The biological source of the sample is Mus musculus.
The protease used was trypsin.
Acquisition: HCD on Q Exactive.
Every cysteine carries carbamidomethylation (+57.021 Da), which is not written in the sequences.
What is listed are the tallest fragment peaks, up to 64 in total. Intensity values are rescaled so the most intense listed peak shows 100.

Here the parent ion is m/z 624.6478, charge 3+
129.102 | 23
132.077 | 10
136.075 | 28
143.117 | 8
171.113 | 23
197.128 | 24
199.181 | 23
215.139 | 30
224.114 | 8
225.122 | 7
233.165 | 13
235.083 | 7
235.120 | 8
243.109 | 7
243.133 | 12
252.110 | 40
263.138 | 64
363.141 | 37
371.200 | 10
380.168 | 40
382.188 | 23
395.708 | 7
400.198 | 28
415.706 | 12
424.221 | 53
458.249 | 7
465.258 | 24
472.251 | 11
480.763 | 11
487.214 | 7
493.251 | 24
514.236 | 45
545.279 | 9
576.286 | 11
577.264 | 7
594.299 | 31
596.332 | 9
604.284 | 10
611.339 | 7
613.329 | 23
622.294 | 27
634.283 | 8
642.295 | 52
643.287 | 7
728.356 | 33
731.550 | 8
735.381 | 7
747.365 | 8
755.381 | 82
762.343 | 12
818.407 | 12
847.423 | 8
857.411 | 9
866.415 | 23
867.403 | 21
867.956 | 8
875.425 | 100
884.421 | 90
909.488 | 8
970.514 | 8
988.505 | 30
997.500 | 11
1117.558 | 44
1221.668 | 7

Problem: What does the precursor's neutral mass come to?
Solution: The calculation (m/z − 1.00728) × 3 returns 1870.922 Da.

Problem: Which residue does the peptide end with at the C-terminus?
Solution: Phenylalanine, F.

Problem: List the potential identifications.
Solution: LGAK[GG]EDFLEIQNHPF - 99%

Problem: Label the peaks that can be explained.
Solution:
* 263.138 = y2
* 400.198 = y3
* 514.236 = y4
* 642.295 = y5
* 755.381 = y6
* 884.421 = y7
* 997.500 = y8
* 171.113 = b2
* 613.329 = b5
* 728.356 = b6
* 875.425 = b7
* 988.505 = b8
* 1117.558 = b9
* 382.188 = y3-H2O
* 866.415 = y7-H2O
* 867.403 = y7-NH3
* 857.411 = b7-H2O
* 143.117 = a2
* 847.423 = a7
* 215.139 = int(LE-CO)
* 224.114 = int(NH-CO)
* 225.122 = int(LE-H2O)
* 235.120 = int(HP)
* 243.109 = int(QN)
* 243.133 = int(LE)
* 252.110 = int(NH)
* 371.200 = int(GAK[GG])
* 380.168 = int(QNH)
* 487.214 = int(K[GG]ED)
* 493.251 = int(IQNH)
* 634.283 = int(K[GG]EDF)